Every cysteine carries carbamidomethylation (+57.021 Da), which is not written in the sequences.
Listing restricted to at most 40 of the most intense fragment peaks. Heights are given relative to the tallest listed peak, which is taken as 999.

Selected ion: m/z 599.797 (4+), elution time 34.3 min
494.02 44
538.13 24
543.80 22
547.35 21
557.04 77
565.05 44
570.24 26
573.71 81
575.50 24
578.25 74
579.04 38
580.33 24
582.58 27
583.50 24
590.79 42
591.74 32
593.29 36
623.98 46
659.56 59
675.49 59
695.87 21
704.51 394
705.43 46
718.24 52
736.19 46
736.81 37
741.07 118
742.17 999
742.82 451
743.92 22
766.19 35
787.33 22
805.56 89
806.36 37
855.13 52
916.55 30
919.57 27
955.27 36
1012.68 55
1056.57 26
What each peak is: 623.98 y10(2+), 659.56 y11(2+) +A, 741.07 y12(2+) +Y, 805.56 y13(2+) +E, 855.13 y14(2+) +V, 919.57 y15(2+) +E, 1012.68 y17(2+) +DA, 742.17 y19(3+) +LS, 787.33 b8, 916.55 b9 +E, 704.51 b13(2+) or y18(3+)
Sequence: TALSDAEVEYAEQAGHLWHIR (very strong)
Elemental formula: C106H158N30O34 | Calculated mass: 2395.1557 Da | Share of listed intensity explained: 55% | Backbone bonds with an ion: 8 of 20 | Source protein: Valine--tRNA ligase (valS, A0A6N3GAX4) | Residues: 185-205 | Neutral mass: 2395.159 Da | Order not fixed by the main ion series: T1-A2, L3-S4, D5-A6, E12-R21

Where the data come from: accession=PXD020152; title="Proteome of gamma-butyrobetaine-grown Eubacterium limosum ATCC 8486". The sample material stems from Eubacterium limosum. Experimental condition: strain: ATCC 8486; genome: CP019962.1; material: cells; treatment: gamma-butyrobetaine as growth substrate; dose: 50 mM; medium: defined anaerobic low salt medium. Digested with trypsin. Which instrument? Orbitrap Fusion. Fragment tolerance: 0.5 m/z.